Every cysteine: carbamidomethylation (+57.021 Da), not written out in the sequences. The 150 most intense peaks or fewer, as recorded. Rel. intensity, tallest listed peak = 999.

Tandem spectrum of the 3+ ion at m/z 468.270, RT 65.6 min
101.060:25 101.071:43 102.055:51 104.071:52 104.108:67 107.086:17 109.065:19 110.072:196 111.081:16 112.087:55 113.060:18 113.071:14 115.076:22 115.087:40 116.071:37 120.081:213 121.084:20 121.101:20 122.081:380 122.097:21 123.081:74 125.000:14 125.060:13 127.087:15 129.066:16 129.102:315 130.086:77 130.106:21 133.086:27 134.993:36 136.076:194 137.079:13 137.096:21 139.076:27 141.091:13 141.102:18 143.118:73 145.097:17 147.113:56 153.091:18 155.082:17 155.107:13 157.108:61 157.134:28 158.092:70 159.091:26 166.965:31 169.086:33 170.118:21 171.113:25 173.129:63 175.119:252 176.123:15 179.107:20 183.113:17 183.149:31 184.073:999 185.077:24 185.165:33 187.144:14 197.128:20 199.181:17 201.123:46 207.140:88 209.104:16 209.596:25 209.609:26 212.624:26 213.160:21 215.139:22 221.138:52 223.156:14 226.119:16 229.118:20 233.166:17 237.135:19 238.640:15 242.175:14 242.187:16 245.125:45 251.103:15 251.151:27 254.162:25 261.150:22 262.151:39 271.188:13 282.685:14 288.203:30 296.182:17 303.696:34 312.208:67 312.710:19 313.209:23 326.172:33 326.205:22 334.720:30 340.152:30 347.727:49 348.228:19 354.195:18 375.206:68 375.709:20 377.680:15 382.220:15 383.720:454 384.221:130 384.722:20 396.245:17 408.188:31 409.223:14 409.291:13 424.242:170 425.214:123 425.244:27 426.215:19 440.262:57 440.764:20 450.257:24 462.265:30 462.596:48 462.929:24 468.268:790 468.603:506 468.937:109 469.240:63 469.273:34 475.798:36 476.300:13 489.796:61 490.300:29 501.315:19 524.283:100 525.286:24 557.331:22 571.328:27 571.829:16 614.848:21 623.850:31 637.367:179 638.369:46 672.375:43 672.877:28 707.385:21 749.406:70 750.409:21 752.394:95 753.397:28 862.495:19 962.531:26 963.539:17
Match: RRQPLDLVYSR
Confidence: confident
Theoretical neutral mass: 1401.7841 Da | Bonds covered: 9 of 10 | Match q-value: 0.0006 | Neutral mass: 1401.788 Da | Order not shown by the fragments: P4-L5
Interpreted peaks: 175.119 y1 | 262.151 y2 | 425.214 y3 | 524.283 y4 | 637.367 y5 | 752.394 y6 | 962.531 y8 | 623.850 y10^2+ | 157.108 b2^2+ | 221.138 b3^2+ | 326.205 b5^2+ | 383.720 b6^2+ | 440.262 b7^2+ | 489.796 b8^2+ | 571.328 b9^2+ | 614.848 b10^2+ | 158.092 y1-17 | 245.125 y2-17 | 408.188 y3-17 | 296.182 b2-17 | 424.242 b3-17 | 212.624 b3-17^2+ | 261.150 b4-17^2+ | 749.406 b6-17 | 375.206 b6-17^2+ | 862.495 b7-17 | 462.265 parent-18^3+ | 462.596 parent-17^3+ | 468.268 parent^3+ | 326.172 int. PLD | 382.220 int. RQP | 101.071 immonium Q | 112.087 immonium R-17 | 136.076 immonium Y | 137.079 immonium Y isotope | 176.123 y1 isotope | 375.709 b6-17^2+ isotope | 384.221 b6^2+ isotope | 384.722 b6^2+ 2nd isotope | 425.244 b3-17 isotope | 426.215 y3 isotope | 440.764 b7^2+ isotope | 462.929 parent-17^3+ isotope | 468.603 parent^3+ isotope | 468.937 parent^3+ 2nd isotope | 469.273 parent^3+ 3rd isotope | 490.300 b8^2+ isotope | 525.286 y4 isotope | 571.829 b9^2+ isotope | 638.369 y5 isotope | 750.409 b6-17 isotope | 753.397 y6 isotope | 963.539 y8 isotope

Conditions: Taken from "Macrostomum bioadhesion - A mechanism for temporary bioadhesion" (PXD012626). Sample organism: Macrostomum lignano. Conditions of this sample: strain: DV1. Proteins were subjected to digestion with trypsin. Fragmentation by HCD; spectra measured on Q Exactive.